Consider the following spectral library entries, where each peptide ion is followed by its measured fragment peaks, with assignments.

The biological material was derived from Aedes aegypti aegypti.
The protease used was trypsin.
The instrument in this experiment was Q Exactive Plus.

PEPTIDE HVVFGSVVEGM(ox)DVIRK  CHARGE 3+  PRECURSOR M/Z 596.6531
102.055: 18 (immonium E),
110.072: 100 (immonium H),
120.081: 31 (immonium F),
126.055: 10,
129.102: 19 (y1-H2O),
130.086: 9 (y1-NH3),
136.076: 58,
141.102: 11,
147.113: 14 (y1),
159.091: 10,
164.118: 7,
169.097: 14,
175.119: 8,
201.123: 11 (internal-VE-CO),
209.139: 62 (a2),
219.149: 10,
229.118: 9 (internal-VE),
235.104: 8,
237.135: 52 (b2),
265.117: 16,
283.144: 9,
293.112: 14,
303.213: 10 (y2),
318.192: 15 (b3-H2O),
336.202: 18 (b3),
385.728: 9 (y7-CH4SO^2),
416.298: 10 (y3),
417.731: 12 (y7^2),
432.256: 8,
441.244: 11,
452.264: 7,
456.247: 8,
473.244: 9 (y8-H2O^2),
482.246: 9 (y8^2),
515.365: 17 (y4),
531.326: 10,
531.783: 10 (y9^2),
532.195: 14,
540.293: 9 (b5),
587.732: 10,
609.314: 37 (b6-H2O),
620.286: 9,
627.325: 46 (b6),
630.394: 19 (y5),
642.359: 7,
659.383: 15,
698.400: 12 (a7),
708.383: 42 (b7-H2O),
726.393: 49 (b7),
726.878: 8 (y13^2),
770.451: 41 (y7-CH4SO),
772.472: 12,
776.415: 10 (y14^2),
825.463: 16 (b8),
834.450: 40 (y7),
881.483: 9,
899.492: 41 (y8-CH4SO),
901.510: 23,
903.517: 7,
945.479: 10 (y8-H2O),
963.491: 37 (y8),
998.563: 16 (y9-CH4SO),
1062.557: 21 (y9),
1063.574: 8
Estimated confidence: almost certain

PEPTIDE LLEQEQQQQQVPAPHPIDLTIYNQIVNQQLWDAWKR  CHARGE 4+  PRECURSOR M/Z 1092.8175
101.071: 35 (immonium Q),
136.076: 58 (immonium Y),
138.055: 22,
175.119: 51 (y1),
199.180: 85 (a2),
204.086: 38,
227.175: 80 (b2),
235.119: 45 (internal-PH),
240.097: 59 (internal-EQ-H2O),
243.108: 28 (internal-NQ),
257.124: 41 (internal-QQ),
258.108: 59 (internal-EQ),
278.113: 22 (internal-YN),
356.223: 28 (b3),
368.156: 38,
369.138: 27,
385.181: 25 (internal-QQQ),
403.207: 33 (internal-PAPH),
444.282: 52,
484.276: 23 (b4),
496.213: 26,
497.199: 24,
519.255: 24 (internal-IYNQ),
560.331: 65 (y4),
613.318: 38 (b5),
672.843: 25 (y10^2),
675.369: 37,
705.344: 22,
722.375: 33 (y11^2),
730.877: 21,
741.376: 32 (b6),
775.385: 32,
861.435: 59 (y6),
869.432: 38 (b7),
874.451: 26,
950.175: 22 (y23^3),
950.499: 45,
974.518: 46 (y7),
997.488: 26 (b8),
1006.202: 92 (y25^3),
1037.518: 22,
1039.233: 24 (y26^3),
1102.577: 37 (y8),
1118.900: 20,
1119.267: 27,
1119.583: 23,
1125.561: 26 (b9),
1151.555: 30,
1188.572: 20,
1204.620: 45,
1230.633: 29 (y9),
1307.697: 78 (y21^2),
1314.615: 29,
1332.680: 21,
1344.680: 77 (y10),
1352.683: 27 (b11),
1385.660: 54,
1424.744: 31 (y23^2),
1443.746: 70 (y11),
1460.750: 22,
1484.734: 38,
1508.779: 100 (y25^2),
1556.827: 21 (y12),
1558.828: 22
Estimated confidence: almost certain